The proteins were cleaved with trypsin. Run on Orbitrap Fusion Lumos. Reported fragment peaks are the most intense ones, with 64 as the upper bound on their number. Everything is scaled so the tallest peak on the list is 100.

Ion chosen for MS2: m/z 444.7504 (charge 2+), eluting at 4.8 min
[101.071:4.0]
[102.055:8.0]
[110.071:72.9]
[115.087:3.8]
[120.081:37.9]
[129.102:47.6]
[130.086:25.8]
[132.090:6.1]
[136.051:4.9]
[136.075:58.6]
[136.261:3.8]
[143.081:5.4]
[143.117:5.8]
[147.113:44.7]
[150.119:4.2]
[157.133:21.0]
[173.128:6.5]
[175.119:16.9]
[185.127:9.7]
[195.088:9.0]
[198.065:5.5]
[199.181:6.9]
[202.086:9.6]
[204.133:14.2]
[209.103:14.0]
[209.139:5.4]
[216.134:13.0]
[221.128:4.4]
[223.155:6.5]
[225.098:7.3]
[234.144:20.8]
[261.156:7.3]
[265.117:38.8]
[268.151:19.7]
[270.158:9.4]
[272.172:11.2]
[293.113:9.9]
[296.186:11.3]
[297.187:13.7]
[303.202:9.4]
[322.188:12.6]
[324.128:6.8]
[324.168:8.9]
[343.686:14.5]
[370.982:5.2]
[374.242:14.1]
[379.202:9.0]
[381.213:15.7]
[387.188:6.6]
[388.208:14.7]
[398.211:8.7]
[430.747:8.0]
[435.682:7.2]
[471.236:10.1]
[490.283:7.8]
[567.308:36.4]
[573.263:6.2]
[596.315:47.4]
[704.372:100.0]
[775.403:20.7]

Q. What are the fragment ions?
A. 110.071 immonium H; 120.081 immonium F; 129.102 y1-H2O; 130.086 y1-NH3; 147.113 y1; 157.133 a2; 185.127 b2; 209.103 AH internal; 216.134 y2-H2O; 225.098 HS internal; 234.144 y2; 322.188 b3; 324.168 HSV internal; 343.686 y6-H2O^2+; 379.202 y7-H2O^2+; 381.213 y3; 388.208 y7^2+; 471.236 HSVF internal; 490.283 b5-H2O; 567.308 y5; 704.372 y6; 775.403 y7

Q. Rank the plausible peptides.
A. IAHSVFSK (high)